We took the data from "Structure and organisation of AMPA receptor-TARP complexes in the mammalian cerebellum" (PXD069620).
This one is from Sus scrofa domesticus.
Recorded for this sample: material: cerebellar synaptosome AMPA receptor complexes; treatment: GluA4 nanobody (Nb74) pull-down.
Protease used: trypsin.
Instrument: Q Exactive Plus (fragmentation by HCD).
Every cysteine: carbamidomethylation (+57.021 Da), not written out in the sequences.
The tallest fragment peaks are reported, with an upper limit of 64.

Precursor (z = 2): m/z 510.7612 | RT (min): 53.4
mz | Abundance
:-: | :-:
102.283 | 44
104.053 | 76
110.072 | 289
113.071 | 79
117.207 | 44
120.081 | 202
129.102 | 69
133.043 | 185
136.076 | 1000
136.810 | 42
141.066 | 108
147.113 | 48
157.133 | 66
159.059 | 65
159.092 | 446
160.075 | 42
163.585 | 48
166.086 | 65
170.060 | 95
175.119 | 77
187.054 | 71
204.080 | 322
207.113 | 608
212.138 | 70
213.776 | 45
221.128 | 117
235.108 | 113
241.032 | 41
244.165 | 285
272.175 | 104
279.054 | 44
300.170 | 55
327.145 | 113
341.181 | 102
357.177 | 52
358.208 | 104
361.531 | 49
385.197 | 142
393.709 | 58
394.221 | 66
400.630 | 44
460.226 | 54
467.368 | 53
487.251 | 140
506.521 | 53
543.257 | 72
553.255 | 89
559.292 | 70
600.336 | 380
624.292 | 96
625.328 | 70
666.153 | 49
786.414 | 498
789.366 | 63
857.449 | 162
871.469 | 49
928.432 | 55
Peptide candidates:
  YAWLENPK, very strong
Modifications: none
Elemental formula: C49H69N11O13
Calculated monoisotopic mass: 1019.5076 Da
Precursor error: +0.2 ppm
Share of listed intensity explained: 58%
Cleavages seen: 7 of 7
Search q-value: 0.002
Peptide ends: one end was not made by the enzyme
Fragment matches:
147.113	y1
244.165	y2
358.208	y3
487.251	y4
600.336	y5
786.414	y6
393.709	y6++
857.449	y7
235.108	b2
129.102	y1-H2O
341.181	y3-NH3
385.197	y6-NH3++
207.113	a2
272.175	int. WL-CO
300.170	int. WL
357.177	int. LEN
543.257	int. WLEN
136.076	Y immonium
159.092	W immonium